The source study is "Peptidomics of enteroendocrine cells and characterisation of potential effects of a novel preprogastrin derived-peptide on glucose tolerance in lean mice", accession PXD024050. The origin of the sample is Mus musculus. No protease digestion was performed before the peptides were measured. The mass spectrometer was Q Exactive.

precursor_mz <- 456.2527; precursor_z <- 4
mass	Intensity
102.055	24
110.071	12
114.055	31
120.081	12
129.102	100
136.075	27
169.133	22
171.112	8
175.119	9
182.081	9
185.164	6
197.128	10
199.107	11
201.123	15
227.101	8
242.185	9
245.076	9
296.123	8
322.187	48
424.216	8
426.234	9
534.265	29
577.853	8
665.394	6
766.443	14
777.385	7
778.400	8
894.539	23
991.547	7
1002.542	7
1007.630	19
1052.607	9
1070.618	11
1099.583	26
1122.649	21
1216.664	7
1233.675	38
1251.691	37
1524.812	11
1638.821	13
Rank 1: TPVPEKAPPKAATPDFR
How sure: 0.99
Modifications: none
Monoisotopic mass: 1820.9785 Da
Bond coverage: 8 of 16
Stretches of unproven order: T1-P2, P4-A7, P9-K10, A11-T13, P14-D15
Assignments: [(175.119, "y1"), (322.187, "y2"), (534.265, "y4"), (777.385, "y7"), (1002.542, "y9"), (1099.583, "y10"), (1524.812, "y14"), (199.107, "b2"), (171.112, "a2"), (426.234, "internal PEKA"), (102.055, "Imm-E"), (120.081, "Imm-F")]